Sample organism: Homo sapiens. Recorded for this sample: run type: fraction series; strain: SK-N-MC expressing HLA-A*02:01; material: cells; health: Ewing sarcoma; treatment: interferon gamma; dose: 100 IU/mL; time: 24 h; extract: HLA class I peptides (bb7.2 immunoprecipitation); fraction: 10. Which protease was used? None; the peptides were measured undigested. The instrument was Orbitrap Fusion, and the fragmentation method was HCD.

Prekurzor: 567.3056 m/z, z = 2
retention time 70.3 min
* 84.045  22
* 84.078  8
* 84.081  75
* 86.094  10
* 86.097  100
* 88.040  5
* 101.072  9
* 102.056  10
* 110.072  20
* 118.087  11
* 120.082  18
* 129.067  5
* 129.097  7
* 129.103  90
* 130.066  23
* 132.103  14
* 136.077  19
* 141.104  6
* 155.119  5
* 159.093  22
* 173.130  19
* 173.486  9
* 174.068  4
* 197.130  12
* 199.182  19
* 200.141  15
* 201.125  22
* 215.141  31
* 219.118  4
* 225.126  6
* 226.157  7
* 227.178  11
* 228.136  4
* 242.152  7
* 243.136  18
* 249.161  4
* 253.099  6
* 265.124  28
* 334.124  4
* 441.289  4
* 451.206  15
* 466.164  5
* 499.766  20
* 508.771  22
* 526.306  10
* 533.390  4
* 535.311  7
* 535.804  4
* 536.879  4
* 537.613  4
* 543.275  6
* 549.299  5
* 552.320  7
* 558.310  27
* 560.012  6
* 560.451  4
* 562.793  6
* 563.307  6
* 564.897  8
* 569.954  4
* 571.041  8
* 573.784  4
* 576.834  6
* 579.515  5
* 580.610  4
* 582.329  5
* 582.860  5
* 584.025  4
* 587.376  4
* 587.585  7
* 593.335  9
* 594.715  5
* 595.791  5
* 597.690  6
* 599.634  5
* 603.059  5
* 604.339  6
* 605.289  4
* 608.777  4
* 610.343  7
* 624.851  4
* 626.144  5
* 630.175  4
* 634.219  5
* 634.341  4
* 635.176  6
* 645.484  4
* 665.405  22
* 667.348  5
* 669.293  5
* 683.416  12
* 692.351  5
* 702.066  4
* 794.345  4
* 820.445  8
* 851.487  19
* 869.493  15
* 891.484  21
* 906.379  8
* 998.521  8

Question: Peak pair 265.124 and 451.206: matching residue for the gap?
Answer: A gap of 186.082 fits tryptophan (W), residue mass 186.079.

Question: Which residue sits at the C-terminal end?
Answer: V, that is, valine.

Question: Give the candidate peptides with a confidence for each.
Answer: {"ELAKQLWM(ox)V": "99%"}

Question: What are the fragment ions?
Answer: 84.05 (Imm-E-H2O), 84.08 (Imm-K-NH3), 86.10 (Imm-L/I), 101.07 (Imm-Q), 102.06 (a1), 118.09 (y1), 159.09 (Imm-W), 201.13 (y2-CH4SO), 215.14 (a2), 225.13 (b2-H2O), 243.14 (b2), 265.12 (y2), 441.29 (internal-LAKQ), 451.21 (y3), 499.77 (b8-H2O²⁺), 508.77 (b8²⁺), 535.31 (precursor-CH4SO²⁺), 552.32 (b5-H2O), 558.31 (precursor-H2O²⁺), 665.41 (b6-H2O), 683.42 (b6), 692.35 (y5), 820.45 (y6), 851.49 (b7-H2O), 869.49 (b7), 891.48 (y7), 998.52 (b8-H2O)

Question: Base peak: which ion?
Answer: m/z 86.097 is due to Imm-L/I, that is, the immonium ion of leucine or isoleucine.